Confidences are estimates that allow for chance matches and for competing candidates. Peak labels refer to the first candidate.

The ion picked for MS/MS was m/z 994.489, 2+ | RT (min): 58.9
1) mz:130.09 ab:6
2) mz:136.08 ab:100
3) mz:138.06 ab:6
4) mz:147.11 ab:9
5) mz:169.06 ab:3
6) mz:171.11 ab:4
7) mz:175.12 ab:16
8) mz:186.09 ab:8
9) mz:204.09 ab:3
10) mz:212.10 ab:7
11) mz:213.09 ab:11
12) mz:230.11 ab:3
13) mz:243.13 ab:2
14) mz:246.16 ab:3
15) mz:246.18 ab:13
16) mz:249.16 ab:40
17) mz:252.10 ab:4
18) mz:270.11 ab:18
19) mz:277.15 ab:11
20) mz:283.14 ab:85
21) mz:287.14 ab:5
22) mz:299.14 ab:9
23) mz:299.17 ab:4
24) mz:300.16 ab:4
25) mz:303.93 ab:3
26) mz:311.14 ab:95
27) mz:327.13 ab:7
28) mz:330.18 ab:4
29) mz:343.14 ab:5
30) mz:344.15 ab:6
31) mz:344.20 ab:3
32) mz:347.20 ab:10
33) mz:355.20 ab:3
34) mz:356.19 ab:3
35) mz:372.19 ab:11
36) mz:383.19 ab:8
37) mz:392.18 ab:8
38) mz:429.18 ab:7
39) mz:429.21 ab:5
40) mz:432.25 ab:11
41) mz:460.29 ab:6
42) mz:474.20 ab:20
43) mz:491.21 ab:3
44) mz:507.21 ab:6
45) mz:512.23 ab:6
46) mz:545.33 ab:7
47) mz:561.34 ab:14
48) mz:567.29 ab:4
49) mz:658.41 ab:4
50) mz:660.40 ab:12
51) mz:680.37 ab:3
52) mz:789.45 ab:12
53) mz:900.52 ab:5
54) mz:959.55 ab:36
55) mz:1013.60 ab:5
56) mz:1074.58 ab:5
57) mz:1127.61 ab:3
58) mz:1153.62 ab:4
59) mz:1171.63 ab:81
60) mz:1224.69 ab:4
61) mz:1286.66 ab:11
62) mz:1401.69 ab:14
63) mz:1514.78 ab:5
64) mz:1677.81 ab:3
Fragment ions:
- 175.12: y1 +R
- 246.16: y2 +A
- 347.20: y3 +T
- 460.29: y4 +I
- 561.34: y5 +T
- 660.40: y6 +V
- 789.45: y7 +E
- 959.55: y9 +GL
- 1074.58: y10 +N[Deamidated]
- 1171.63: y11 +P
- 1286.66: y12 +D
- 1401.69: y13 +D
- 1514.78: y14 +I
- 311.14: b2 +FY
- 474.20: b3 +Y
- 330.18: y3-NH3
- 1153.62: y11-H2O
- 283.14: a2
- 171.11: internal-GL
- 213.09: internal-DP
- 243.13: internal-LE
- 249.16: internal-YI-CO
- 270.11: internal-PN[Deamidated]G
- 277.15: internal-YI
- 299.14: internal-YY-CO
- 300.16: internal-GLE
- 327.13: internal-YY
- 344.15: internal-IDD
- 383.19: internal-PN[Deamidated]GL
- 392.18: internal-YID
- 507.21: internal-YIDD
- 512.23: internal-PN[Deamidated]GLE
- 136.08: imm. Y
What it could be:
  FYYIDDPN[Deamidated]GLEVTITAR - 99%
PTMs: deamidation on N8
Chemical formula: C91H134N20O30
Source protein: Complement C3 (C3, A0A9L0RG95)
Measured neutral mass: 1986.963 Da
Order not shown by the fragments: F1-Y2, G9-L10

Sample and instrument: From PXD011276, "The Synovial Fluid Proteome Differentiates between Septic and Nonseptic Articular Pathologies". The specimen is from Equus caballus. The study profiles the equine synovial fluid proteome to find protein markers that separate septic from non-septic joint disease, and osteoarthritis from osteochondrosis. Synovial fluid from clinically diagnosed horses and from healthy abattoir joints was compared by label-free quantitative proteomics. The runs here cover the healthy, osteoarthritis and osteochondrosis groups. Conditions of this sample: material: synovial fluid; health: osteochondrosis; extract: ProteoMiner low-abundance protein enrichment, on-bead tryptic digest. The proteins had been digested by trypsin. Data acquired on Q Exactive.